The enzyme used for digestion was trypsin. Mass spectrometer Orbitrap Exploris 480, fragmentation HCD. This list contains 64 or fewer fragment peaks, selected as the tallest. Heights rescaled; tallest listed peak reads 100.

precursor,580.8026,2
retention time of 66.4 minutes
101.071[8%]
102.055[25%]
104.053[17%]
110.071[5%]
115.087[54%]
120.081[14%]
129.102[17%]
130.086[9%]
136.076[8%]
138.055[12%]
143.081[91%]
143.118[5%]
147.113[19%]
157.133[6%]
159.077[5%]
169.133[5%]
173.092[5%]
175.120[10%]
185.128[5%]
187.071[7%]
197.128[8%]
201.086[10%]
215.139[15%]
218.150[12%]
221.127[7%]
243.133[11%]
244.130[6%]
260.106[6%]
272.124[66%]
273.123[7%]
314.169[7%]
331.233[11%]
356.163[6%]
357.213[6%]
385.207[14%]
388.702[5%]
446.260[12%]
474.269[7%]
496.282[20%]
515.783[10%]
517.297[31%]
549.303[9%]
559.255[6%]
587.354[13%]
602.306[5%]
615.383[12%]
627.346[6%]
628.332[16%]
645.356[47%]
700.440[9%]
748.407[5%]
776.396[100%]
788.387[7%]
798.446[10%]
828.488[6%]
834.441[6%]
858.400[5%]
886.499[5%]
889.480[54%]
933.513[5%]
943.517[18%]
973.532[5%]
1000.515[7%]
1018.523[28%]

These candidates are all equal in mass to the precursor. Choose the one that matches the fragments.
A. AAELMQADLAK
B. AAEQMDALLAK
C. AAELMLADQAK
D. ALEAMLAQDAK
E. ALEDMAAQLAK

The answer is AAELMQADLAK, option A.

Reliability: confident, 99%
Peak identities: immonium Q = 101.07 | immonium E = 102.06 | immonium M = 104.05 | a2 = 115.09 | y1-H2O = 129.10 | y1-NH3 = 130.09 | b2 = 143.08 | y1 = 147.11 | internal LA-CO = 157.13 | internal AD-CO = 159.08 | internal AE-CO = 173.09 | internal LA = 185.13 | internal AD = 187.07 | internal AE = 201.09 | internal EL-CO = 215.14 | y2 = 218.15 | internal EL = 243.13 | a3 = 244.13 | internal MQ = 260.11 | b3 = 272.12 | internal AEL = 314.17 | y3 = 331.23 | a4 = 357.21 | b4 = 385.21 | y7²⁺ = 388.70 | y4 = 446.26 | y5 = 517.30 | y6-H2O = 627.35 | y6-NH3 = 628.33 | y6 = 645.36 | y7 = 776.40 | y8 = 889.48 | y9-H2O = 1000.52 | y9 = 1018.52